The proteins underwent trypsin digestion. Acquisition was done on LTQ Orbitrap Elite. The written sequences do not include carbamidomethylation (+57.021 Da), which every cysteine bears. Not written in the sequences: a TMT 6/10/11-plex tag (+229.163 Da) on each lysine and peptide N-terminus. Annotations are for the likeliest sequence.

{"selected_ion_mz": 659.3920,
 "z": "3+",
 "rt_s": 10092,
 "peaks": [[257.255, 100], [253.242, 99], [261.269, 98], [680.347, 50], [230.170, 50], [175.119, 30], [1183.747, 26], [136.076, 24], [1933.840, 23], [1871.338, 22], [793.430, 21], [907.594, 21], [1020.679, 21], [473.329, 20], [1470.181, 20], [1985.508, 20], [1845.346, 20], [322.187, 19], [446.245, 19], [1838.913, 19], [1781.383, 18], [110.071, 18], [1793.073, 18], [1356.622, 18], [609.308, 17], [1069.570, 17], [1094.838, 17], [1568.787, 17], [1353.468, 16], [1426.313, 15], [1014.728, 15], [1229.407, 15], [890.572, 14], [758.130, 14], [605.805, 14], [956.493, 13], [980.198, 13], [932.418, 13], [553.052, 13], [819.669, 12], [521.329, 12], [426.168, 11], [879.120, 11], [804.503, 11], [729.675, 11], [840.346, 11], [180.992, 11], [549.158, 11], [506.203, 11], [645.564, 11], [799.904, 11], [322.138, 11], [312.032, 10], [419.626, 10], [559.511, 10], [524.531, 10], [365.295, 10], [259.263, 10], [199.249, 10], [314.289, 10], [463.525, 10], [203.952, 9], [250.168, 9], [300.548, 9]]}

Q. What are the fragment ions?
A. 175.119 -> y1+, 907.594 -> y5+, 1020.679 -> y6+, 1183.747 -> y7+, 446.245 -> b2+, 609.308 -> b3+, 680.347 -> b4+, 793.430 -> b5+, 956.493 -> b6+, 1069.570 -> b7+, 890.572 -> y5-NH3+, 322.138 -> internal SYA, 136.076 -> immonium Y, 230.170 -> intact tag

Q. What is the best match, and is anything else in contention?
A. ESYAIYIYKVLR (firm, 99%)

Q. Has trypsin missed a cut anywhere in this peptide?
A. missed=1; after K9.

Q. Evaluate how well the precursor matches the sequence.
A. With a calculated m/z of 659.3922, the error comes to -0.3 ppm.

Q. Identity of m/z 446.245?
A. The signal at m/z 446.245 corresponds to b2+, namely the first 2 residues (ES), charge 1+.